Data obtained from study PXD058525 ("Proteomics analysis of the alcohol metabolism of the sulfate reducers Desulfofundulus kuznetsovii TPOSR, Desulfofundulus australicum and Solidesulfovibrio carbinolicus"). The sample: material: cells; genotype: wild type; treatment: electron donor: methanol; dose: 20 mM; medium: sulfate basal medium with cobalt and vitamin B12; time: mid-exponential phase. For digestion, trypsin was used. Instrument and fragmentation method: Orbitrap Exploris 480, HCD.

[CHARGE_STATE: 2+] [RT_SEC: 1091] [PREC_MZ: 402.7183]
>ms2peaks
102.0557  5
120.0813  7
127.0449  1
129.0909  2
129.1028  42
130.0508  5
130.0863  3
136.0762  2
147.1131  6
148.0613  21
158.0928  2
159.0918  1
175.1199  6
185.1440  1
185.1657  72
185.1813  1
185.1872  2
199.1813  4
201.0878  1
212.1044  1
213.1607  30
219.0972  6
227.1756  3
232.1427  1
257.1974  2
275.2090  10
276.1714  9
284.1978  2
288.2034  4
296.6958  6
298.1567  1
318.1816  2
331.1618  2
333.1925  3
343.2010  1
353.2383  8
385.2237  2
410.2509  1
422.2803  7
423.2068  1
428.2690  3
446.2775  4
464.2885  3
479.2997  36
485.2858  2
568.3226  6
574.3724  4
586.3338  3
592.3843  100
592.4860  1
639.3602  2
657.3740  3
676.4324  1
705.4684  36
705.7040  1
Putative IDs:
- KWLGTAE (confidence 90%)
Modifications: none
Formula: C37H57N9O11
Mass error: +5.3 ppm
Cleavages seen: 4 of 6
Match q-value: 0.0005
Protein match: Basic amino acid ABC transporter substrate-binding protein (C3Y92_06705, A0A4P6HIG6)
Precursor neutral mass: 803.422 Da
Residues whose order the peaks leave open: K1-L3
Annotated peaks: y1 148.0613, y2 219.0972, b3 428.2690, b4 485.2858, b5 586.3338, b6 657.3740, y1-H2O 130.0508, y2-H2O 201.0878, b2-NH3 298.1567, b3-H2O 410.2509, b5-H2O 568.3226, b6-H2O 639.3602, E immonium 102.0557, W immonium 159.0918